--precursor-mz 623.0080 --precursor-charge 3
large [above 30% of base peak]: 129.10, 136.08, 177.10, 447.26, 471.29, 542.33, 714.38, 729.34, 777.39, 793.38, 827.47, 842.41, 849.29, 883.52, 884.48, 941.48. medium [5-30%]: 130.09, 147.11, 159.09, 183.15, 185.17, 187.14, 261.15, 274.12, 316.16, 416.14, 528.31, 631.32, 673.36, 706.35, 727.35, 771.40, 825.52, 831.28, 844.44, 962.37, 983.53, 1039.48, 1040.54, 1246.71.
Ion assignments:
129.10 → y1-H2O
130.09 → y1-NH3
147.11 → y1
159.09 → immonium W
261.15 → y2
471.29 → y4
542.33 → y5
714.38 → y7
729.34 → b7
827.47 → y8
842.41 → b8
941.48 → b9
1040.54 → b10
Peptide: KAGD[+57.0215]WGGIVVLGDAPINK
Match confidence: toss-up
Neutral mass: 1866.002 Da

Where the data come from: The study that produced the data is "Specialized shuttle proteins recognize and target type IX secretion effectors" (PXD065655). The sample was sourced from Flavobacterium johnsoniae. Experimental condition: strain: CJ1827 (streptomycin-resistant derivative of ATCC 17061); material: cell lysate; medium: Casitone Yeast Extract (CYE); extract: anti-GFP co-immunoprecipitation after DSSO cross-linking. Proteins were digested with trypsin. Which instrument? Q Exactive Plus. Multiply charged fragments may be listed at their singly charged m/z, since the data were charge-deconvoluted.